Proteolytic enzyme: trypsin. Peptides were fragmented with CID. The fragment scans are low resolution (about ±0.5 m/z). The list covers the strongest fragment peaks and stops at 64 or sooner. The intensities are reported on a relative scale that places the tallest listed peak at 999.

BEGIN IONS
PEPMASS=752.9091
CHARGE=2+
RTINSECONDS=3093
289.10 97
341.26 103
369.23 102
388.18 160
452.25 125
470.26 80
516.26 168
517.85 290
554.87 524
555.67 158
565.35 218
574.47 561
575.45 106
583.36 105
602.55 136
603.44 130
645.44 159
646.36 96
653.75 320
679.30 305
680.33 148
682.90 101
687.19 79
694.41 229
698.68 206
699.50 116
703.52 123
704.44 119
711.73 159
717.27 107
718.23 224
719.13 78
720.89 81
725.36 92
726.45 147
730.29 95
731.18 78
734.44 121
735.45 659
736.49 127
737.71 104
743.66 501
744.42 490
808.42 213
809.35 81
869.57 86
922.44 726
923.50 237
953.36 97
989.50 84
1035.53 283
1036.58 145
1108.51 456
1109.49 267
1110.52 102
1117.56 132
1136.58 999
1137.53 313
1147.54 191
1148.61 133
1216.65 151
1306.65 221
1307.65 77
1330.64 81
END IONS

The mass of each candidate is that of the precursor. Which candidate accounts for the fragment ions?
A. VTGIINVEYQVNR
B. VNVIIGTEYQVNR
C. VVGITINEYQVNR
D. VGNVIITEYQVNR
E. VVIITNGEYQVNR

C = VVGITINEYQVNR. How many b and y ions does each candidate match? 10 for A, 11 for B, 19 for C, 10 for D and 12 for E.

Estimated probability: 99%
Peak identities: 289.10 = y2 | 341.26 = a4 | 369.23 = b4 | 388.18 = y3 | 452.25 = b5-H2O | 470.26 = b5 | 516.26 = y4 | 565.35 = b6-H2O | 583.36 = b6 | 653.75 = y11^2+ | 679.30 = y5 | 680.33 = y5 13C | 703.52 = y12^2+ | 743.66 = parent-H2O^2+ | 808.42 = y6 | 809.35 = y6 13C | 922.44 = y7 | 923.50 = y7 13C | 989.50 = b9 | 1035.53 = y8 | 1036.58 = y8 13C | 1117.56 = b10 | 1136.58 = y9 | 1137.53 = y9 13C | 1216.65 = b11 | 1306.65 = y11 | 1307.65 = y11 13C | 1330.64 = b12